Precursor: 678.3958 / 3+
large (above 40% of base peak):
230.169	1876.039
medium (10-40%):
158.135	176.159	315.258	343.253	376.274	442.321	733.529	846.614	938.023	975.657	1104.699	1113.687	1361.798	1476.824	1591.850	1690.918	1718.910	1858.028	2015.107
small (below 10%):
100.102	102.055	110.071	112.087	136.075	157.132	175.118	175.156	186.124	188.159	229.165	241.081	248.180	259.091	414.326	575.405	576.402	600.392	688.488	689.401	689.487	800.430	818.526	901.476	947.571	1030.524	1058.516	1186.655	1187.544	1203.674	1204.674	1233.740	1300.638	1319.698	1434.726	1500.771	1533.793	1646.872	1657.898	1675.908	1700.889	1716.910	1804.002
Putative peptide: (tmt)-LVDDQEEEIK(tmt)K(tmt) [99%]
Mods: a TMT 6/10/11-plex tag on the N-terminus, a TMT 6/10/11-plex tag on K10 and a TMT 6/10/11-plex tag on K11
Molecular formula: C81[13C]12H156N17[15N]3O29
Monoisotopic mass: 2032.1661 Da
Precursor mass error: -0.2 ppm
Matched intensity: 46%
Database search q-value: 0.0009
Protein: Uncharacterized protein (NEMVEDRAFT_v1g246748, A7SQE6)
Location: 854-864
Order not shown by the fragments: none
Peak labels: intact tag 230.17 | b1+ 343.25 | y7+ 1361.80 | y1+ 376.27 | y8+ 1476.82 | y5+ 1104.70 | y10+ 1690.92 | y3+ 846.61 | y4+ 975.66 | b2+ 442.32 | y9+ 1591.85 | y2+ 733.53 | a1+ 315.26 | immonium E 102.06 | b7+ 1058.52 | b5+ 800.43 | y6+ 1233.74 | b10+ 1657.90 | a2+ 414.33 | b9+ 1300.64 | a7+ 1030.52 | int EIK(tmt) 600.39

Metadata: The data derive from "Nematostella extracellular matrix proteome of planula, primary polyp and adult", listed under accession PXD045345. Species: Nematostella vectensis. Experimental condition: material: decellularized mesoglea (extracellular matrix). For digestion, trypsin was used. Instrument of acquisition: Q Exactive.